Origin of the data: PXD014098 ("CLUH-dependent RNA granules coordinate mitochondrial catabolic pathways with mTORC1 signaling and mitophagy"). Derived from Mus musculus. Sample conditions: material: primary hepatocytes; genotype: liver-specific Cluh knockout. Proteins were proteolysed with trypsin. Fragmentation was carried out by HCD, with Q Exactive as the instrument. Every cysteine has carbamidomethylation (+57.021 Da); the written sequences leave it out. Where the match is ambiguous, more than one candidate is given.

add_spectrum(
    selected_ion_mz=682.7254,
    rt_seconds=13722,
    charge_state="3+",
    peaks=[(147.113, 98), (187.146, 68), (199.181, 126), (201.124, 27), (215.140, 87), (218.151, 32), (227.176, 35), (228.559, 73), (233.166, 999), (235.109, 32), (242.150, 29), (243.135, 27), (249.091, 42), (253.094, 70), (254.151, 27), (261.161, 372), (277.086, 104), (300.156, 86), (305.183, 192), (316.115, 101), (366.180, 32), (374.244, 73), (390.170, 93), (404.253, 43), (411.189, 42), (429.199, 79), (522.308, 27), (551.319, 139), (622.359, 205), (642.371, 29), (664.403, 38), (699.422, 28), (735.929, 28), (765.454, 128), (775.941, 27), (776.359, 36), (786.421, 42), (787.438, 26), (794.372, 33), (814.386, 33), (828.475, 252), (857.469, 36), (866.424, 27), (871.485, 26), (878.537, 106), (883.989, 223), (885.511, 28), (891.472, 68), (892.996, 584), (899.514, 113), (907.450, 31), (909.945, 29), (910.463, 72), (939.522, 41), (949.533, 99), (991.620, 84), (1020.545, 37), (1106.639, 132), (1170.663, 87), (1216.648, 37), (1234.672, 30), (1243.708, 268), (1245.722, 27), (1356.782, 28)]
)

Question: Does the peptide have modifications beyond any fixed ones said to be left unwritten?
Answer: Yes. On the peptide: oxidation on M1.

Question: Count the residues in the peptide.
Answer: It has 17 residues.

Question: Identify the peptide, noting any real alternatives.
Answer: M(+15.99)ELFLLLSAILQHFNLK
Chance of being right: 90%

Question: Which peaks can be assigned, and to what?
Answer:
y1: 147.113
a2: 249.091
y4^2+: 261.161
b2: 277.086
y3: 374.244
b3: 390.170
y11^2+: 642.371
y6: 786.421
y7: 899.514
y10: 1170.663

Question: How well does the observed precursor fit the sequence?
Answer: Error in ppm: +7.8 (calculated m/z 682.7201).

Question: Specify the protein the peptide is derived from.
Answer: Cytochrome P450 2E1 (Cyp2e1, Q05421), residues 445 to 461.

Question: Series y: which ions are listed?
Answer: y1, y3, y4, y6, y7, y10 and y11.

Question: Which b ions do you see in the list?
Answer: b2 and b3.